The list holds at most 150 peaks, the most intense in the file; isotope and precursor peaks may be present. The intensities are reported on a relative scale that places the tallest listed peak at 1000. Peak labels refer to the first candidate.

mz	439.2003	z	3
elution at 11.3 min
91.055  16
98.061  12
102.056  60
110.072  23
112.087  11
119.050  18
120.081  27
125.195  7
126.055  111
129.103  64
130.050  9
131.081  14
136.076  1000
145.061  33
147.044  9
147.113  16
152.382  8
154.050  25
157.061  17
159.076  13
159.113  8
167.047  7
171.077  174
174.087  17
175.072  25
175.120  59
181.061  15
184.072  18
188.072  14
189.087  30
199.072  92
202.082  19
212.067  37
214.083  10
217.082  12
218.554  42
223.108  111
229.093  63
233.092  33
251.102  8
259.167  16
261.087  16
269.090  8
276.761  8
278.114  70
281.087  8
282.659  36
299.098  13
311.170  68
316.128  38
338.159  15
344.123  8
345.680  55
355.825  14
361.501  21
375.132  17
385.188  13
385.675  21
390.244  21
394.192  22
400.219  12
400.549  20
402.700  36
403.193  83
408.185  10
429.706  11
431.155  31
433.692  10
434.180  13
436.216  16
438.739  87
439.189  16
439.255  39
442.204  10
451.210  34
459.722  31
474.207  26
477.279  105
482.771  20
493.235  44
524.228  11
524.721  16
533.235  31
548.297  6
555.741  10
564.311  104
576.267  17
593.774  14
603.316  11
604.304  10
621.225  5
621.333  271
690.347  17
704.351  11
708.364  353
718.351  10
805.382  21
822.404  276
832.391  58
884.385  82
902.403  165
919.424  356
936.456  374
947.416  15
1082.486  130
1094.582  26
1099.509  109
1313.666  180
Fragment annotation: 147.113 (y1) | 390.244 (y3) | 477.279 (y4) | 564.311 (y5) | 282.659 (y5²⁺) | 621.333 (y6) | 311.170 (y6²⁺) | 708.364 (y7) | 822.404 (y8) | 936.456 (y9) | 1099.509 (y10) | 593.774 (y11²⁺) | 217.082 (b2) | 129.103 (y1-H2O) | 603.316 (y6-H2O) | 604.304 (y6-NH3) | 345.680 (y7-H2O²⁺) | 805.382 (y8-NH3) | 402.700 (y8-H2O²⁺) | 403.193 (y8-NH3²⁺) | 919.424 (y9-NH3) | 459.722 (y9-H2O²⁺) | 1082.486 (y10-NH3) | 199.072 (b2-H2O) | 102.056 (a1) | 189.087 (a2) | 145.061 (SG internal) | 157.061 (SS-H2O internal) | 174.087 (NS-CO internal) | 175.072 (SS internal) | 184.072 (NS-H2O internal) | 202.082 (NS internal) | 223.108 (SY-CO internal) | 229.093 (NN internal) | 233.092 (SY-H2O internal) | 251.102 (SY internal) | 278.114 (YN internal) | 316.128 (NNS internal) | 112.087 (imm. R-NH3) | 136.076 (imm. Y)
Top hit: ESYNNSGSSSRK
Estimated confidence: 99%
Calculated mass: 1314.5800 Da; Precursor mass error: -0.7 ppm; Intensity explained: 69%; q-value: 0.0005; Precursor neutral mass: 1314.579 Da

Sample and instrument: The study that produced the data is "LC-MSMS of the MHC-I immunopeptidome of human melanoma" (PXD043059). The specimen is from Homo sapiens. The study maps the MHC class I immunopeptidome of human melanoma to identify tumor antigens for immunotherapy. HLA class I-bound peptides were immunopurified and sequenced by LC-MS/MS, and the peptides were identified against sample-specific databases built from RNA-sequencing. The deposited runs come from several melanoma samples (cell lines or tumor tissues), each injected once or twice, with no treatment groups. Sample details: extract: MHC class I immunoprecipitated peptides. Undigested sample; no protease applied. Which instrument? orbitrap.